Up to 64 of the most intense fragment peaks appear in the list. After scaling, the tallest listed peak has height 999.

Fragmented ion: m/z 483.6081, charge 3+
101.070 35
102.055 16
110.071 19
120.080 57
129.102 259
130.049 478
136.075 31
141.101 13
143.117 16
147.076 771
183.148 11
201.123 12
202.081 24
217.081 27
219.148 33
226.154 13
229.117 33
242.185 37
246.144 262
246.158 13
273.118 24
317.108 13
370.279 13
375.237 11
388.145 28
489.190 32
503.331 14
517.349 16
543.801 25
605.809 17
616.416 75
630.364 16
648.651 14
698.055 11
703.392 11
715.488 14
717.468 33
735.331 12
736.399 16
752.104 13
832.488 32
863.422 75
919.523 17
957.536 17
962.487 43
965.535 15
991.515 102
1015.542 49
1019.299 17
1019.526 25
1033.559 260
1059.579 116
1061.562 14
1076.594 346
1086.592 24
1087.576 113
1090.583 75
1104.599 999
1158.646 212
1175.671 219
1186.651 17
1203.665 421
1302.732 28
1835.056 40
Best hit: IKKFVTDSNAVVQ - 98%
Modified residues: none
Precursor mass error: -0.7 ppm
Explained intensity: 71%
Cleavages seen: 11 of 12
Protein: Cytoskeleton-associated protein 5 (CKAP5, A0AAA9T894)
Stretches of unproven order: I1-K2
Peak identities: 101.070 immonium Q; 120.080 immonium F; 130.049 y1-NH3; 147.076 y1; 201.123 internal VT; 202.081 internal SN; 217.081 internal TD; 229.117 y2-NH3; 242.185 b2; 246.144 y2; 273.118 internal SNA; 317.108 internal DSN; 370.279 b3; 375.237 internal KFV; 388.145 internal DSNA; 503.331 internal KKFV; 517.349 b4; 543.801 b10-H2O 2+; 616.416 b5; 717.468 b6; 832.488 b7; 919.523 b8; 1015.542 b9-H2O; 1033.559 b9; 1086.592 b10-H2O; 1087.576 b10-NH3; 1104.599 b10; 1175.671 a11; 1186.651 b11-NH3; 1203.665 b11; 1302.732 b12

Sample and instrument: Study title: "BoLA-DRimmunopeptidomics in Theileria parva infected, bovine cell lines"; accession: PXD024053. The origin of the sample is Bos taurus. The spectra come from peptides that were not subjected to protease digestion.